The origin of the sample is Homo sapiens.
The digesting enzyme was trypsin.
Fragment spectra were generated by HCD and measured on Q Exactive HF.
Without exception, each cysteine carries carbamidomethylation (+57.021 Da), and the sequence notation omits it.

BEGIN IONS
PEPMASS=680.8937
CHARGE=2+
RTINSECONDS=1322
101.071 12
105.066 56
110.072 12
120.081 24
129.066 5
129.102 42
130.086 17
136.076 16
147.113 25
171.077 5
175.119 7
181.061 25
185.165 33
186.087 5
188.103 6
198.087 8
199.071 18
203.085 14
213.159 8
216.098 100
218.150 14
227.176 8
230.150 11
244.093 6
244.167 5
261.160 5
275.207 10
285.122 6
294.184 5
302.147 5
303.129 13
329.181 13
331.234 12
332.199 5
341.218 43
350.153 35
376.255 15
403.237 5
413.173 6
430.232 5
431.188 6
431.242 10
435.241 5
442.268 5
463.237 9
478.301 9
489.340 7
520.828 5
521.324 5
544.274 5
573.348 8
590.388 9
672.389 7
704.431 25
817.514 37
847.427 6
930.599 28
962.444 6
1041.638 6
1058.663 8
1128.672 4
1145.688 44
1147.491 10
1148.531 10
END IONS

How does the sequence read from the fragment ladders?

Since the precursor at m/z 680.8937 has charge 2+, its neutral mass is 1359.773 Da.

Beginning at water plus a proton (19.018), read the y ions from the C-terminus:
y1 147.113: +128.095 = K
y2 275.207: +128.094 = K
y3 376.255: +101.048 = T
y4 489.340: +113.085 = L/I
y5 590.388: +101.048 = T
y6 704.431: +114.043 = N
y7 817.514: +113.083 = L/I
y8 930.599: +113.085 = L/I
y9 1058.663: +128.064 = Q
y10 1145.688: +87.025 = S
From: last y ion; to: whole peptide (MH+); difference: 215.09 = maybe N + T, or Q + S; order not shown

b series | from N-terminus | start H+ (1.007):
b2 216.098: +215.091 = maybe N + T, or Q + S; order not shown
b3 303.129: +87.031 = S
b4 431.188: +128.059 = Q
b5 544.274: +113.086 = L/I

What the steps support is (215.091 Da)SQLLNTLTKK; they leave the rest open. L = Leu or Ile.

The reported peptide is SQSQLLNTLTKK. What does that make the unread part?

Gap 215.091 -> SQ (215.091)
Total: 1359.772 Da calculated, 1359.773 Da from the precursor.

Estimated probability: 99%
Marked peaks:
ion	m/z
y1	147.113
y2	275.207
y3	376.255
y4	489.340
y5	590.388
y6	704.431
y7	817.514
y8	930.599
y9	1058.663
y10	1145.688
y10 2+	573.348
b2	216.098
b3	303.129
b4	431.188
b5	544.274
y1-H2O	129.102
y1-NH3	130.086
y9-NH3	1041.638
y9-H2O 2+	520.828
y9-NH3 2+	521.324
y10-NH3	1128.672
b2-H2O	198.087
b2-NH3	199.071
b3-H2O	285.122
a2	188.103
internal LL	227.176
internal TK	230.150
internal SQL	329.181
internal LLN	341.218
internal NTLT	430.232
internal SQLL	442.268
immonium Q	101.071